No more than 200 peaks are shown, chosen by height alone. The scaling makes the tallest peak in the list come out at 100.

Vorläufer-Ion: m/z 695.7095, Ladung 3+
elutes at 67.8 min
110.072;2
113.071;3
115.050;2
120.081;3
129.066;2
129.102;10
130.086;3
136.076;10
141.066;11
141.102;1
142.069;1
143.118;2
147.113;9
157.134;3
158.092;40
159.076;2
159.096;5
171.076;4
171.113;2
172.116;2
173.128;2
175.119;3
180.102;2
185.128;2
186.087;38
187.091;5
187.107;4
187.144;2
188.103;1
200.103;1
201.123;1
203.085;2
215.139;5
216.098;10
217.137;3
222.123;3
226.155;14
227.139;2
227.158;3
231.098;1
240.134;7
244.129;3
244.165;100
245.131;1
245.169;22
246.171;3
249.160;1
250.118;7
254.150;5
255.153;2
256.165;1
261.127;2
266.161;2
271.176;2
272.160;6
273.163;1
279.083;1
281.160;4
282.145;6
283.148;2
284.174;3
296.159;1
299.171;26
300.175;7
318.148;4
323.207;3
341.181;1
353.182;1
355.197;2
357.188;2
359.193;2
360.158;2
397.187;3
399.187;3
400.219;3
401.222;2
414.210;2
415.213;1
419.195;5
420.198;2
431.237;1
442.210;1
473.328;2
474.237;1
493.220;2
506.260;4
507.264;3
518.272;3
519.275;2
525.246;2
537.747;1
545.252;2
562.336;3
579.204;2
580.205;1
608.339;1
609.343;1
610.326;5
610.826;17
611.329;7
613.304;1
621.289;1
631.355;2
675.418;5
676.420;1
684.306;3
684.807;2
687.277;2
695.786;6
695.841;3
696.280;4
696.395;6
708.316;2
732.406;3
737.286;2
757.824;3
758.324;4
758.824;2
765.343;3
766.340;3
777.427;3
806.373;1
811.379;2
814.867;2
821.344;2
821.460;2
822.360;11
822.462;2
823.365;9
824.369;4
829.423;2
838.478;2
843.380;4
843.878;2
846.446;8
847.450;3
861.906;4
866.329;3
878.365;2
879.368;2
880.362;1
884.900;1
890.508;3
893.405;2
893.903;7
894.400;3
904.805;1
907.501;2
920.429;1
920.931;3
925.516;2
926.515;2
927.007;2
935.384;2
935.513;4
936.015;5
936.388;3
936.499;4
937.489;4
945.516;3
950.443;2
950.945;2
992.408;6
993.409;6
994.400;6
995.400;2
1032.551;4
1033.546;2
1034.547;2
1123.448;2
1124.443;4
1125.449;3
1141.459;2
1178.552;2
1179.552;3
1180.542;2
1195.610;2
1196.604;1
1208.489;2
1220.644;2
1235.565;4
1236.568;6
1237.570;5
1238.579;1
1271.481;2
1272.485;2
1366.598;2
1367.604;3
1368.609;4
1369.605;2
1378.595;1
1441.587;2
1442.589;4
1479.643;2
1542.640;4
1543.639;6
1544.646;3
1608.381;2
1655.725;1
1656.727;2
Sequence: TNPPKPAAIYSVNTISFHK (confidence 90%)
Chemical formula: C96H149N25O27; Calculated mass: 2084.1055 Da; Bond coverage: 12 of 18; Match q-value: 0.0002; Measured neutral mass: 2084.107 Da
Marked peaks: 110.07 = imm. H, 120.08 = imm. F, 129.10 = y1-H2O, 130.09 = y1-NH3, 136.08 = imm. Y, 147.11 = y1, 188.10 = a2, 216.10 = b2, 266.16 = y2-H2O, 284.17 = y2, 414.21 = y3-NH3, 415.21 = y3-NH3 M+1, 431.24 = y3, 518.27 = y4, 519.28 = y4 M+1, 631.36 = y5, 732.41 = y6, 777.43 = b8, 829.42 = y7-NH3, 846.45 = y7, 847.45 = y7 M+1, 890.51 = b9, 935.51 = y17^2, 936.02 = y17^2 M+1, 945.52 = y8, 1032.55 = y9, 1033.55 = y9 M+1, 1034.55 = y9 M+2, 1195.61 = y10, 1196.60 = y10 M+1

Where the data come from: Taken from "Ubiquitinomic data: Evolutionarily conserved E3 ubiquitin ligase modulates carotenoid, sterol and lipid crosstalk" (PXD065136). Organism(s): Phaffia rhodozyma. Sample details: strain: CBS 6938; genotype: wild type; material: cells; time: 12 h culture; extract: K-ε-GG ubiquitin remnant peptide enrichment. Digestion of the proteins employed trypsin. Instrument: Q Exactive HF-X (fragmentation by HCD).